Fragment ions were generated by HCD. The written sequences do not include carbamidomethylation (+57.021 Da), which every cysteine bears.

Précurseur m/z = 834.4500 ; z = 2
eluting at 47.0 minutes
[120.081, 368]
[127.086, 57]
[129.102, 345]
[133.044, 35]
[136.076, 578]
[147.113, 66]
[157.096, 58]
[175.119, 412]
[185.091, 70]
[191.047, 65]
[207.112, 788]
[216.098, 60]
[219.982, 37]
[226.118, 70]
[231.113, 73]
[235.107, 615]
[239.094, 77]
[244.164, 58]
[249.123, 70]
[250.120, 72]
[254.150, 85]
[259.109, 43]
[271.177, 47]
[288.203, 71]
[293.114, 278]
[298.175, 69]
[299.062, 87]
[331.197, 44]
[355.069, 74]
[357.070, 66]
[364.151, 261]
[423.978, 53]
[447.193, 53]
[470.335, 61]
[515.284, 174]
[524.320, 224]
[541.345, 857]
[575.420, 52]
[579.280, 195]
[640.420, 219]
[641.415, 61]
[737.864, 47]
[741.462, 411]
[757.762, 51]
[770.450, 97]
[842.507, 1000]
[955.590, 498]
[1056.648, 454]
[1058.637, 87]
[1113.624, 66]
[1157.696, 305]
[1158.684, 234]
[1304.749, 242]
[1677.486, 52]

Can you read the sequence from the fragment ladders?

Precursor (2+) at m/z 834.4500: neutral mass 1666.885 Da.

y ions: C-terminus first, starting mass water plus a proton (19.018):
y1 175.119: +156.101 = R
y2 288.203: +113.084 = L/I
y ion 541.345: +253.142 = a gap (could be P + R, in either order)
y ion 640.420: +99.075 = V
y ion 741.462: +101.042 = T
y ion 842.507: +101.045 = T
y ion 955.590: +113.083 = L/I
y ion 1056.648: +101.058 = T
y ion 1157.696: +101.048 = T
y ion 1304.749: +147.053 = F
What remains between the final y ion and the whole peptide (MH+)? 363.14 = an unassigned stretch

In the b series, reading runs from the N-terminus and begins at a proton (1.007):
b2 235.107: +234.100 = a gap (could be A + Y, or F + S, or H + P, in either order)
b3 364.151: +129.044 = E

Combined: <gap 234.100>EFTTLTTV<gap 253.142>LR. These steps give only the mass of each gap. Read L as L or I.

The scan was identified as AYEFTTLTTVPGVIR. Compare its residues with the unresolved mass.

234.100: AY, 234.100 by calculation
253.142: PGV, 253.143 by calculation
Total: 1666.893 Da calculated, 1666.885 Da from the precursor.

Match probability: 0.99
Peaks accounted for: 175.119 is y1, 288.203 is y2, 541.345 is y5, 640.420 is y6, 741.462 is y7, 842.507 is y8, 955.590 is y9, 1056.648 is y10, 1157.696 is y11, 1304.749 is y12, 235.107 is b2, 364.151 is b3, 271.177 is y2-NH3, 524.320 is y5-NH3, 207.112 is a2, 129.102 is int(GV-CO), 157.096 is int(GV), 231.113 is int(FT-H2O), 249.123 is int(FT), 254.150 is int(VPG), 293.114 is int(YE), 298.175 is int(TVP), 120.081 is F immonium, 136.076 is Y immonium